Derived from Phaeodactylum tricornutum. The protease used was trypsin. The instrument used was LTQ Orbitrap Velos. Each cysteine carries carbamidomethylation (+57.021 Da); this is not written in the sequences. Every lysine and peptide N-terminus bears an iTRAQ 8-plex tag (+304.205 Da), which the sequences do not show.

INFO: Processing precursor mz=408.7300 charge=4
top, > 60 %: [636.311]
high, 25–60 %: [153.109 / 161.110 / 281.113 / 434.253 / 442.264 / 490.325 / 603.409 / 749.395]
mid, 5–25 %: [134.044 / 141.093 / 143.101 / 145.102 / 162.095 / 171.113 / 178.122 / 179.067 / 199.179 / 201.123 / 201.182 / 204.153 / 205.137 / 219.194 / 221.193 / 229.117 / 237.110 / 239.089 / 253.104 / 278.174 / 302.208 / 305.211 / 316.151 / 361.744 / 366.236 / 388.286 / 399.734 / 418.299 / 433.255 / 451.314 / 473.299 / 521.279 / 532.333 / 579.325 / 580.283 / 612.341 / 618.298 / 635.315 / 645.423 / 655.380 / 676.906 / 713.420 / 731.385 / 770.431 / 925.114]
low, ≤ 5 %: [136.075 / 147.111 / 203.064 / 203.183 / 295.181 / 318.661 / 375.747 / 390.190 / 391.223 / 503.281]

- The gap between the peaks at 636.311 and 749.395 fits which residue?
  The gap equals 113.084 and corresponds to leucine or isoleucine (L/I), which has a residue mass of 113.084.

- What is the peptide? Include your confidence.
  ESDILGKFD, probability 99%

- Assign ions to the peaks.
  {"y1": 134.04, "y2": 281.11, "whole tag": 305.21, "internal SDI": 316.15, "y5-H2O++": 433.26, "b1": 434.25, "y5++": 442.26, "b2": 521.28, "internal LGK": 603.41, "b3-H2O": 618.30, "b3": 636.31, "b4-H2O": 731.39, "b4": 749.40, "y4": 770.43}

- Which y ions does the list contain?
  y1, y2, y4 and y5.

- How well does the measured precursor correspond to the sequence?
  Against the calculated m/z of 408.7330, the error is -7.3 ppm.

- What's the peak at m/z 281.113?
  The annotation at m/z 281.113 is y2, which stands for the last 2 residues (FD), charge 1+.

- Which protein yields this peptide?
  Uncharacterized protein (PTTT1_LOCUS29696, A0A8J9S7N3), residues 88 to 96.